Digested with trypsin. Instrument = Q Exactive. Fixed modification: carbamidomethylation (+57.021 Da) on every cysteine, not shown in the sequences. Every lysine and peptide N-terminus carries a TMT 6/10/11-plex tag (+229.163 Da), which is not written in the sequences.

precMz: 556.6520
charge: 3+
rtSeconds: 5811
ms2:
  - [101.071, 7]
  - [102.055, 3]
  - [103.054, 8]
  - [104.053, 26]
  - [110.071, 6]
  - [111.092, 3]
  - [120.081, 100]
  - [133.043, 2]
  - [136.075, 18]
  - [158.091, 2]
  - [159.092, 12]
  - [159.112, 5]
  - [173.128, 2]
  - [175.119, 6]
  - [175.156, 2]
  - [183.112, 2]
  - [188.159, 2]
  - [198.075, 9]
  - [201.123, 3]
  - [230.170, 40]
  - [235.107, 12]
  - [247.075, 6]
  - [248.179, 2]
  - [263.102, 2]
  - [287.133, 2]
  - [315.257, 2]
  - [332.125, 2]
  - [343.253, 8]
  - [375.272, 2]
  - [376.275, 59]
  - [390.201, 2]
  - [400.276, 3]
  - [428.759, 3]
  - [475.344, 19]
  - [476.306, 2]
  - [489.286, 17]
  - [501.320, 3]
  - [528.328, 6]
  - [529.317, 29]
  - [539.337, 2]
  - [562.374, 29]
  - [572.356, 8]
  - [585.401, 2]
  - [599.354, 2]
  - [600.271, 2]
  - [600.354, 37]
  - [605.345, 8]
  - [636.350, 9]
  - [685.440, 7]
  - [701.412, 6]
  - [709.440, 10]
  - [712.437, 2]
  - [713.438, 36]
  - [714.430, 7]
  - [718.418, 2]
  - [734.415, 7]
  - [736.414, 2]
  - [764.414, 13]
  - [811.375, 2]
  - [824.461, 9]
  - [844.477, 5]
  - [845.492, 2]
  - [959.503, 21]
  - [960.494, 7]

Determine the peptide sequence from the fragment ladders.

The precursor appears at m/z 556.6520 with charge 3+; its neutral mass is 1666.934 Da.

We read the y series from the C-terminus, starting from water plus a proton (19.018):
y1 376.275: +357.257 = K(+229.16)
y2 475.344: +99.069 = V
y3 562.374: +87.030 = S
y4 709.440: +147.066 = F
Final y -> MH+: 958.50 = residues not identified by this step

The b series is read from the N-terminus and starts from a proton (1.007):
b1 343.253: +342.246 = L/I with the terminal +229.16
b2 400.276: +57.023 = G
b3 529.317: +129.041 = E
b4 600.354: +71.037 = A
b5 713.438: +113.084 = L/I
b6 844.477: +131.039 = M
b7 959.503: +115.026 = D

So the match is LGEALMDFSVK, and its mass works out to 1666.937 Da. The mass differences alone cannot distinguish L from I.

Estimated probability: 99%
Labelled peaks: 102.055: imm E, 104.053: imm M, 120.081: imm F, 230.170: tag ion, 235.107: int FS, 247.075: int MD, 263.102: int DF, 315.257: a1, 343.253: b1, 376.275: y1, 400.276: b2, 475.344: y2, 501.320: a3, 529.317: b3, 562.374: y3, 572.356: a4, 600.354: b4, 685.440: a5, 709.440: y4, 713.438: b5, 844.477: b6, 959.503: b7